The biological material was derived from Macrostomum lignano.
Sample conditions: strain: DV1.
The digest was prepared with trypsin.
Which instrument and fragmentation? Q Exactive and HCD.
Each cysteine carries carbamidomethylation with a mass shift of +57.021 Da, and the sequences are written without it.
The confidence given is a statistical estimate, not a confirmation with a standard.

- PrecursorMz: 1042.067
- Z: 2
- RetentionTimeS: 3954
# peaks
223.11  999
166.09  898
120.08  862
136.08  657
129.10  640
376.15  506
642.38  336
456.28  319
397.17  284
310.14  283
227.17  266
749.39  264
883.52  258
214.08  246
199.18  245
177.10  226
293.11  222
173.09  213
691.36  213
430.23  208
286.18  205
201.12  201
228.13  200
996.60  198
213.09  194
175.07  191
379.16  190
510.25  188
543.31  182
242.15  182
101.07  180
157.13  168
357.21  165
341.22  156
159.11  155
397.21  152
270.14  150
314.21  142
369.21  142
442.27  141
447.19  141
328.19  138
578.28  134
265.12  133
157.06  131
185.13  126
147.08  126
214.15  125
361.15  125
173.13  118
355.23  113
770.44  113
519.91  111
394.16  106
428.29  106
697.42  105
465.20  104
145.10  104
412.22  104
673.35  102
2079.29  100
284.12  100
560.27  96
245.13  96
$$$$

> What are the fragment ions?
y(1)	166.09
y(2)	223.11
y(3)	310.14
y(4)	397.17
y(5)	510.25
b(4)	430.23
b(5)	543.31
b(6)	642.38
b(7)	770.44
b(8)	883.52
b(9)	996.60
y(4)-H2O	379.16
b(4)-H2O	412.22
a(2)	159.11
int. TA-CO	145.10
int. SS-CO	147.08
int. SS-H2O	157.06
int. AL-CO	157.13
int. TA	173.09
int. LS-CO	173.13
int. SS	175.07
int. AL	185.13
int. LL-CO	199.18
int. LS	201.12
int. QL-CO	214.15
int. LL	227.17
int. VQ	228.13
int. QL	242.15
int. YE-CO	265.12
int. TAL	286.18
int. YE	293.11
int. LLS	314.21
int. DLV	328.19
int. LVQ	341.22
int. QLL	355.23
int. KDL	357.21
int. YET-H2O	376.15
int. YET	394.16
int. VKDL	456.28
int. YETA	465.20
immonium Q	101.07
immonium F	120.08
immonium Y	136.08

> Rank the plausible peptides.
SVKDLVQLLYETALLSSGF
Estimated probability: 99%